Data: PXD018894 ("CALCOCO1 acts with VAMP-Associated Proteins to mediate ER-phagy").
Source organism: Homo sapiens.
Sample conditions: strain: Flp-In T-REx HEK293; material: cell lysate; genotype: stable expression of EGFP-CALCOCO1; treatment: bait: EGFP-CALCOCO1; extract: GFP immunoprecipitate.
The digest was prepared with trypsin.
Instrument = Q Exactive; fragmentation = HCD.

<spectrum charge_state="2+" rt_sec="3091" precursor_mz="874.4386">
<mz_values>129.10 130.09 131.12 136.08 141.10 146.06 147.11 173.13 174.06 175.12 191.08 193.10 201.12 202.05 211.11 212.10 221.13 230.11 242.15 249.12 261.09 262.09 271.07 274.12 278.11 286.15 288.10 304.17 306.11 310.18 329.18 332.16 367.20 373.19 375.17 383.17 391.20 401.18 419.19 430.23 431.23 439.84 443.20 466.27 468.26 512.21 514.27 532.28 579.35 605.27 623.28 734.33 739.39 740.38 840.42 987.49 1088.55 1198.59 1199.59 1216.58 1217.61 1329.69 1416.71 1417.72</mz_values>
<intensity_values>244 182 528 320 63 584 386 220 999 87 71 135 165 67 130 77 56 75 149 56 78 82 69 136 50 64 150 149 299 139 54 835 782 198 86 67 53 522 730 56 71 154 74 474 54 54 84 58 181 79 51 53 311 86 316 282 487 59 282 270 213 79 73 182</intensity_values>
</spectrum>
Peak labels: {"y1+ +K": 147.11, "y2+ +Y": 310.18, "y3+ +G": 367.20, "y4+ +V": 466.27, "y5+ +L": 579.35, "y6+ +C[Carbamidomethyl]": 739.39, "y7+ +T": 840.42, "y8+ +F": 987.49, "y9+ +T": 1088.55, "y11+ +LQ": 1329.69, "y12+ +S": 1416.71, "b2+ +LW[Dioxidation]": 332.16, "b3+ +S": 419.19, "b4+ +L": 532.28, "y1-H2O+": 129.10, "y1-NH3+": 130.09, "y10-H2O+": 1198.59, "y10-NH3+": 1199.59, "b3-H2O+": 401.18, "b4-H2O+": 514.27, "a2+": 304.17, "a3+": 391.20, "internal SL-CO": 173.13, "internal SL": 201.12, "internal QT-H2O": 212.10, "internal TF-CO": 221.13, "internal QT": 230.11, "internal LQ": 242.15, "internal TF": 249.12, "internal TC[Carbamidomethyl]": 262.09, "internal C[Carbamidomethyl]L": 274.12, "internal W[Dioxidation]S-CO": 278.11, "internal W[Dioxidation]S-H2O": 288.10, "internal W[Dioxidation]S": 306.11, "internal SLQ": 329.18, "internal C[Carbamidomethyl]LV": 373.19, "internal TC[Carbamidomethyl]L": 375.17, "internal SLQT": 430.23, "imm. Y": 136.08}
Interpretation: LW[Dioxidation]SLQTFTC[Carbamidomethyl]LVGYK [strong, 90%]
Molecular formula: C81H122N18O23S
Mass error: -1.4 ppm
Share of listed intensity explained: 68%
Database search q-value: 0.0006
Measured neutral mass: 1746.863 Da
Residues the ladder does not order: L1-W2